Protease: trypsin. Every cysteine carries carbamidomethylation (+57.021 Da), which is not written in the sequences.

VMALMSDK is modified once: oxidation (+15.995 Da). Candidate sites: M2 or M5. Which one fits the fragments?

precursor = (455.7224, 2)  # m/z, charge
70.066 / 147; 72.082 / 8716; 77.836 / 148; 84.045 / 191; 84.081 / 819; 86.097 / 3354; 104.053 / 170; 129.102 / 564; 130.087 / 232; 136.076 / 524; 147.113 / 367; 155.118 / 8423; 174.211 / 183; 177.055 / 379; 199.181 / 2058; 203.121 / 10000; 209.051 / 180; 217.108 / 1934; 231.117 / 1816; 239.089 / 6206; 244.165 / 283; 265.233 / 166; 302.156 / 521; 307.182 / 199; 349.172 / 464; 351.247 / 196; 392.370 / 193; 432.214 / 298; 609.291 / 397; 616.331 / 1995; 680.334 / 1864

M5 is the modified position, so the peptide reads VMALM[Oxidation]SDK. Ion evidence (b2 at 231.117, b3 at 302.156 and y6 at 680.334) fits M5, not M2.

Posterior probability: 0.99
Fragment annotation: 203.12 [a2] | 72.08 [imm. V] | 86.10 [imm. L/I] | 616.33 [y6-CH4SO] | 680.33 [y6] | 231.12 [b2] | 84.08 [imm. K-NH3] | 129.10 [y1-H2O] | 302.16 [b3] | 349.17 [y3] | 609.29 [y5] | 147.11 [y1] | 130.09 [y1-NH3] | 104.05 [imm. M]